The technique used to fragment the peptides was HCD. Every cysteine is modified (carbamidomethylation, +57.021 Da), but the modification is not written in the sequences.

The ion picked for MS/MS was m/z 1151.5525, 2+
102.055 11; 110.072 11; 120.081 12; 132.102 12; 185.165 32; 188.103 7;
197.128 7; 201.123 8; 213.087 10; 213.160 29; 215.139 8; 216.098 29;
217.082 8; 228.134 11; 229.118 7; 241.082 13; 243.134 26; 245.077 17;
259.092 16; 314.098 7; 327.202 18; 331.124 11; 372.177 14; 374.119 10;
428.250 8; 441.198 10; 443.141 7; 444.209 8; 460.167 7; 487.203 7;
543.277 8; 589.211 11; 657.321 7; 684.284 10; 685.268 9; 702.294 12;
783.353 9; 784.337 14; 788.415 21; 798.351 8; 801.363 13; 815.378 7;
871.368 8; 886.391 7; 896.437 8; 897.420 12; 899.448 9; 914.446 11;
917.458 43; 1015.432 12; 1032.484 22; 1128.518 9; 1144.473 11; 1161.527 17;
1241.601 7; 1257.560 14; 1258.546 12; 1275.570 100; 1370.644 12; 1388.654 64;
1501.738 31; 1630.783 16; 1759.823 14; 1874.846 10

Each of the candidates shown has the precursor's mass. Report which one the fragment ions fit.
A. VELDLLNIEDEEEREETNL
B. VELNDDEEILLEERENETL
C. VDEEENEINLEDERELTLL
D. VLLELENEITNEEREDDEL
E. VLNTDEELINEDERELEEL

E, VLNTDEELINEDERELEEL. Ion types: b and y; matched: 2 for A, 2 for B, 1 for C, 2 for D and 17 for E.

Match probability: 0.99
Peak annotations: imm(E) (102.06), y1 (132.10), a2 (185.17), int. NT-28 (188.10), b2 (213.16), int. NT (216.10), int. TD (217.08), int. LN (228.13), int. EE-18 (241.08), y2-18 (243.13), int. DE (245.08), int. EE (259.09), b3 (327.20), int. NTD (331.12), y3-18 (372.18), int. DEE (374.12), b4 (428.25), int. LNTD (444.21), int. NTDE (460.17), int. DEEL (487.20), b5 (543.28), b7-18 (783.35), b7-17 (784.34), y6 (788.42), b7 (801.36), b8-18 (896.44), b8-17 (897.42), y7-18 (899.45), b8 (914.45), y7 (917.46), y8 (1032.48), y9 (1161.53), y10-18 (1257.56), y10-17 (1258.55), y10 (1275.57), y11-18 (1370.64), y11 (1388.65), y12 (1501.74), y13 (1630.78), y14 (1759.82), y15 (1874.85)